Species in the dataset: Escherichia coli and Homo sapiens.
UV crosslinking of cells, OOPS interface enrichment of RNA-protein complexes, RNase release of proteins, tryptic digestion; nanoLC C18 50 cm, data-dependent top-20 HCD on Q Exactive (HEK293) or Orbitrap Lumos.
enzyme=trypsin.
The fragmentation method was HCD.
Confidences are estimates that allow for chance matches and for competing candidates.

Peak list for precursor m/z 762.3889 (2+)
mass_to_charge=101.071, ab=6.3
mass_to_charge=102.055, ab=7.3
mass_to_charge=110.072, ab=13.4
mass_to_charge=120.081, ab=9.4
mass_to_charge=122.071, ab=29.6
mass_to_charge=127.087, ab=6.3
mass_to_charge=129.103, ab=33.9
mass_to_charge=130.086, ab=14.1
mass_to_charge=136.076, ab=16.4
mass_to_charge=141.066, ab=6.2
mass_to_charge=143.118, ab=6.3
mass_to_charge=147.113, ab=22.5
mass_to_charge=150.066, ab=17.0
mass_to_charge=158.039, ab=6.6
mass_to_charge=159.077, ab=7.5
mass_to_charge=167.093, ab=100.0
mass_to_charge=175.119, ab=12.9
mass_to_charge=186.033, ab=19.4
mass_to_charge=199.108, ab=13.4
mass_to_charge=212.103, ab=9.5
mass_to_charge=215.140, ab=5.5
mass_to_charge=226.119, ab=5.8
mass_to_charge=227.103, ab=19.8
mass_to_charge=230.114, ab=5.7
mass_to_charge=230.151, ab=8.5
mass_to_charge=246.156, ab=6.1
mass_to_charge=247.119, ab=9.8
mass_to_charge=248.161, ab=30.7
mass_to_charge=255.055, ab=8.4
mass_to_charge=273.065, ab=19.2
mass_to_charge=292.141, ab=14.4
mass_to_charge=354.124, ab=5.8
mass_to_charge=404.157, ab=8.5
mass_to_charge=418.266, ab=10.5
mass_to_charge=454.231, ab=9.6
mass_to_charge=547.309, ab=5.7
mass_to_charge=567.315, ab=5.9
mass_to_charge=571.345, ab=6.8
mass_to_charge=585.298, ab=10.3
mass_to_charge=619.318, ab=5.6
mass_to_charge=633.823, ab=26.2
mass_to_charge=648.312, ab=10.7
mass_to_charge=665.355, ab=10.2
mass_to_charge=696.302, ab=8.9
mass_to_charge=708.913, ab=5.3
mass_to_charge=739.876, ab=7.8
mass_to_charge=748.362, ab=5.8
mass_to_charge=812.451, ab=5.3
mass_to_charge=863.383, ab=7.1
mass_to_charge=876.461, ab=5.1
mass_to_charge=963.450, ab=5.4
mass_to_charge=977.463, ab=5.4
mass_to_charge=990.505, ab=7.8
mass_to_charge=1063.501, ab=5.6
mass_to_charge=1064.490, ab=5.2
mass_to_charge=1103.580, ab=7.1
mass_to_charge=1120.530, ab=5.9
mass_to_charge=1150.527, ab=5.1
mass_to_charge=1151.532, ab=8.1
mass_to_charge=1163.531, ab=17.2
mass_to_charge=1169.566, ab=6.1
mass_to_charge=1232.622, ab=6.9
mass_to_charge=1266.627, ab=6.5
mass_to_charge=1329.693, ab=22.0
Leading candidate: H(cam)PELNISEEGITK (50%); else (cam)-HPELNISEEGITK (40%)
The fragments leave the site open.
Protein match: Nucleolar transcription factor 1 (UBTF, P17480)
Position in protein: 267-279
Ions assigned for the first candidate: immonium E (102.055), immonium H (110.072), y1-H2O (129.103), y1-NH3 (130.086), y1 (147.113), a1 (167.093), int PE-CO (199.108), int IT (215.140), int PE (227.103), y2-H2O (230.151), y2 (248.161), b2 (292.141), y4 (418.266), int PELN (454.231), y5 (547.309), int PELNI (567.315), b5 (648.312), y12++ (665.355), y8 (876.461), b8 (977.463), y9 (990.505), y10 (1103.580), b10 (1163.531), y11 (1232.622), y12 (1329.693)